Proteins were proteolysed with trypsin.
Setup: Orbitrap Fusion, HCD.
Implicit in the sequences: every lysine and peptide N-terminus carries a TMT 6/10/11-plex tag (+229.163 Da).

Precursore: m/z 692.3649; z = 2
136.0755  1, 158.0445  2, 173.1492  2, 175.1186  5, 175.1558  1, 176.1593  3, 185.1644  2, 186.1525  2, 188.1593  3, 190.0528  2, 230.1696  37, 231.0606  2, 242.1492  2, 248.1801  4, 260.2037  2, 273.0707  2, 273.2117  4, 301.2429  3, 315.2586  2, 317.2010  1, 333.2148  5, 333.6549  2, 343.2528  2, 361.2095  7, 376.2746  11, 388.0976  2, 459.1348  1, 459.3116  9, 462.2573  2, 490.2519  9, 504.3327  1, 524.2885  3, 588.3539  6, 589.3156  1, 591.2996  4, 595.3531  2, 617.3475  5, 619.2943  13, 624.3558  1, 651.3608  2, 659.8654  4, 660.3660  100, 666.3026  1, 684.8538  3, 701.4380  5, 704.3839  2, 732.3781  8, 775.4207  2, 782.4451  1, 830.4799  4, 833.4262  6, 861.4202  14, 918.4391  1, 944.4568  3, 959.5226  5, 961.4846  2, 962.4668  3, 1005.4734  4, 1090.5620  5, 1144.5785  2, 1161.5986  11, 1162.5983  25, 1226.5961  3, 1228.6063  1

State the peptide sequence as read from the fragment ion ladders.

Precursor at m/z 692.3649 and 2+, hence neutral mass 1382.715 Da.

b series, reading in from the N-terminus, initial value a proton (1.007):
b1 361.2095: +360.2022 = M with the terminal +229.16
b2 490.2519: +129.0424 = E
b3 619.2943: +129.0424 = E
b4 732.3781: +113.0838 = L/I
b5 861.4202: +129.0421 = E
Spacing between the final b ion and MH+ minus water: 504.29 = a gap that may be K(+229.16) + M(+15.99) (this step gives no order)

Sequence with mass gaps: MEELE[504.29]. I and L are not distinguished.

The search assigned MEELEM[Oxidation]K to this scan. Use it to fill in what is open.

M[Oxidation]K[TMT6plex] weighs 504.293, for the gap of 504.29.
Peptide mass: 1382.719 Da (calculated).

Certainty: 0.98
What each peak is:
whole tag	230.1696
a1	333.2148
b1	361.2095
y1	376.2746
y2-CH4SO	459.3116
a2	462.2573
b2	490.2519
y3-CH4SO	588.3539
a3	591.2996
b3	619.2943
p-CH4SO²⁺	660.3660
y4-CH4SO	701.4380
a4	704.3839
b4	732.3781
y5-CH4SO	830.4799
a5	833.4262
b5	861.4202
b6-CH4SO	944.4568
y6-CH4SO	959.5226